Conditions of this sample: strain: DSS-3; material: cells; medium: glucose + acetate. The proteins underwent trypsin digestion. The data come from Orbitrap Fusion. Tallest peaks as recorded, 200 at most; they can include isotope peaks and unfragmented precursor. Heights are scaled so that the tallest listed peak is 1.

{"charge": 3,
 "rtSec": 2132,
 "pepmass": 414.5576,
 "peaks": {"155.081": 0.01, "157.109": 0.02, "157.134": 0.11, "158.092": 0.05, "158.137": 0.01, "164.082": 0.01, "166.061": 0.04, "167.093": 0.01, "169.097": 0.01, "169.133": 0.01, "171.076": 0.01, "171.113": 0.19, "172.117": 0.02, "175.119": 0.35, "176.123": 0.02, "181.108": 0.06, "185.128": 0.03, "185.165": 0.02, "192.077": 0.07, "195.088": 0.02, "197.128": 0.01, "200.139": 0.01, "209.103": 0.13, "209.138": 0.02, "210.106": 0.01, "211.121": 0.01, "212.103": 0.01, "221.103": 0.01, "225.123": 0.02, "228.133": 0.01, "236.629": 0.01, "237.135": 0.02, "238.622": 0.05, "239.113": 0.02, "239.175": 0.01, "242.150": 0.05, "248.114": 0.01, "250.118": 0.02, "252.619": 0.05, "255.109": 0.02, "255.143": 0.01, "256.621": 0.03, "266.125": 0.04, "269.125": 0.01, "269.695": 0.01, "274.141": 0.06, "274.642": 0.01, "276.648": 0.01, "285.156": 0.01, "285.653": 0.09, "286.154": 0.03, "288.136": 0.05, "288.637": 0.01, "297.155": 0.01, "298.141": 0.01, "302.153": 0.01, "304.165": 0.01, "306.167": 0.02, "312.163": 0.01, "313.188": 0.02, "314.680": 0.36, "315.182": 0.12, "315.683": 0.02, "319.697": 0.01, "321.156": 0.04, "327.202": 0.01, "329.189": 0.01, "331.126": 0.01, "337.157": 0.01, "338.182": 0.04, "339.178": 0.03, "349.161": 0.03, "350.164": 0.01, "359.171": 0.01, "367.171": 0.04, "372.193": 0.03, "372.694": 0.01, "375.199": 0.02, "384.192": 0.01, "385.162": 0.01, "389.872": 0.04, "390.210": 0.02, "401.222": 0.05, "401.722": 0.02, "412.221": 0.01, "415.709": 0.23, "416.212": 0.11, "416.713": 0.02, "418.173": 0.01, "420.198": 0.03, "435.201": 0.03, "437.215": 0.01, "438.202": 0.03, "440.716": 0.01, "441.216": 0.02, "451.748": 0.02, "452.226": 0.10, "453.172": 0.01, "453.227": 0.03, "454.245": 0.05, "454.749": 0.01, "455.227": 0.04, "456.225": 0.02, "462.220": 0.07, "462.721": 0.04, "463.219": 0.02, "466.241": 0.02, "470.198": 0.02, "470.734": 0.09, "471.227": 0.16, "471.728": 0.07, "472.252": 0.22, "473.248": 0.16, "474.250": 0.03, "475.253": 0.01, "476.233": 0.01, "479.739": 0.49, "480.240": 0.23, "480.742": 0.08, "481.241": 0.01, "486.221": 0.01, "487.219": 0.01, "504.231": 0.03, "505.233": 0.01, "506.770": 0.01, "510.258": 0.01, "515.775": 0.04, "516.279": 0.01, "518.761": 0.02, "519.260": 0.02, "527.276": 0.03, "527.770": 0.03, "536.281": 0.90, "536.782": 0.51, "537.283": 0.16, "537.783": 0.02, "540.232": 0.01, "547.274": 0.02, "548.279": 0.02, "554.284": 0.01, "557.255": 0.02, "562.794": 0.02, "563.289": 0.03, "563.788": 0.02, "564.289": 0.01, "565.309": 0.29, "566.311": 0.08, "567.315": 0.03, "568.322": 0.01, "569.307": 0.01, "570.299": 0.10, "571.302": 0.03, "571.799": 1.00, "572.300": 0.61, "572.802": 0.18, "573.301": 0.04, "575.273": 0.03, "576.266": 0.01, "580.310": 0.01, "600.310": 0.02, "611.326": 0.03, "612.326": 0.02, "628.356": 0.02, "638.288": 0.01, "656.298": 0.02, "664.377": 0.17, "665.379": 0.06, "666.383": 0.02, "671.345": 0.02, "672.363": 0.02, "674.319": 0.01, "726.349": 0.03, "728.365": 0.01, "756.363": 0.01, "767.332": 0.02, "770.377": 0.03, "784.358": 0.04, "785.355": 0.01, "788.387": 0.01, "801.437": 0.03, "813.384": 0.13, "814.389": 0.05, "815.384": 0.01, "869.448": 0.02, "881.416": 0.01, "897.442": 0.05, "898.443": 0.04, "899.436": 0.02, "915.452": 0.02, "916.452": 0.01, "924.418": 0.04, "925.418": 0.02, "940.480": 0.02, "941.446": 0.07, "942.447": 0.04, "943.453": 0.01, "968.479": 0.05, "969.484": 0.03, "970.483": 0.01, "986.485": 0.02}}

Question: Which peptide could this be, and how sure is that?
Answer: VAIQSDRPAER (prob. 99%)

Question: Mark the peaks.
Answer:
  157.109 y1-18
  157.134 AI-28 internal
  158.092 y1-17
  158.137 AI-28 internal iso1
  169.097 PA internal
  171.113 b2
  172.117 b2 iso1
  175.119 y1
  176.123 y1 iso1
  185.128 AI internal
  236.629 y4^2
  242.150 IQ internal
  298.141 PAE internal
  304.165 y2
  306.167 y5-17^2
  313.188 AIQ internal
  314.680 y5^2
  315.182 y5^2 iso1
  315.683 y5^2 iso2
  331.126 QSD internal
  372.193 y6^2
  372.694 y6^2 iso1
  375.199 y3
  454.245 y4-18
  455.227 y4-17
  470.734 y8-18^2
  471.227 y8-17^2
  471.728 y8-17^2 iso1
  472.252 y4
  479.739 y8^2
  480.240 y8^2 iso1
  480.742 y8^2 iso2
  481.241 y8^2 iso3
  527.276 y9-18^2
  527.770 y9-17^2
  536.281 y9^2
  536.782 y9^2 iso1
  537.283 y9^2 iso2
  537.783 y9^2 iso3
  562.794 y10-18^2
  563.289 y10-17^2
  563.788 y10-17^2 iso1
  564.289 y10-17^2 iso2
  571.799 y10^2
  572.300 y10^2 iso1
  572.802 y10^2 iso2
  573.301 y10^2 iso3
  611.326 y5-17
  612.326 y5-17 iso1
  628.356 y5
  726.349 y6-17
  813.384 y7-17
  814.389 y7-17 iso1
  941.446 y8-17
  942.447 y8-17 iso1
  943.453 y8-17 iso2
Apparently also in the isolation window: AHGATHVINYR, charge 3, m/z 413.55; its peaks: b2 209.103, b3 266.125, y2 338.182, y3 452.226, y4 565.309, y5 664.377, y6 801.437